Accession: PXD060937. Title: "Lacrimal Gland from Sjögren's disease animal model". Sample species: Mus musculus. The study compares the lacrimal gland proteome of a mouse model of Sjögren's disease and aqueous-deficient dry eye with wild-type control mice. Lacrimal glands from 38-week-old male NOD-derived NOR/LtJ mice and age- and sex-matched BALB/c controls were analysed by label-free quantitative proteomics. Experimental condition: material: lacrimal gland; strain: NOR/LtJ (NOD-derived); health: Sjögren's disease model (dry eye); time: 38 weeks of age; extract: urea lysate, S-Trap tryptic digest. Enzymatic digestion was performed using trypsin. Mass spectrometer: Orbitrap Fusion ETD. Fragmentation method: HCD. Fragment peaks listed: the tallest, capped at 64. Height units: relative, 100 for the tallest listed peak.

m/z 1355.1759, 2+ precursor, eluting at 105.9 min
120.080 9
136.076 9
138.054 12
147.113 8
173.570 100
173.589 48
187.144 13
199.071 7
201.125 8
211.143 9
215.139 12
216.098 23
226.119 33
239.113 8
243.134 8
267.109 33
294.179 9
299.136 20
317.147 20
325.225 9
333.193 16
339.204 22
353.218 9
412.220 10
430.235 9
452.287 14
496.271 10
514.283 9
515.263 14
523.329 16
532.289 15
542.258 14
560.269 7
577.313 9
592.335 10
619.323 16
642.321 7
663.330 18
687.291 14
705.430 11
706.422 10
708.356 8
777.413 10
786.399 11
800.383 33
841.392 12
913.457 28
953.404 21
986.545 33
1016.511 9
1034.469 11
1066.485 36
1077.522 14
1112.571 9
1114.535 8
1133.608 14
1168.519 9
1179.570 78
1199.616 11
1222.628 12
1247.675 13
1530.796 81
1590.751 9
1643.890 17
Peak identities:
- 120.080: immonium F
- 147.113: y1
- 239.113: a2
- 267.109: b2
- 333.193: y2
- 353.218: internal PVGV
- 452.287: internal QIIP
- 515.263: y4-NH3
- 532.289: y4
- 619.323: b6
- 663.330: y5
- 953.404: b9
- 986.545: y8
- 1066.485: b10
- 1133.608: y9
- 1179.570: b11
- 1247.675: y10
- 1530.796: y12
- 1643.890: y13
Possible peptides:
- HEPVGVC[+45.9877]GQIIPWNFPLLMQAWK (99%)
Theoretical neutral mass: 2708.3430 Da | Bond coverage: 12 of 22 | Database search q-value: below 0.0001 | Protein match: Aldehyde dehydrogenase, mitochondrial (Aldh2, P47738) | Protein positions: 175-197 | Organism: Mus musculus | Precursor neutral mass: 2708.337 Da | Stretches of unproven order: H1-E2, P3-V6, C7-Q9, P12-W13, P16-L18, Q20-A21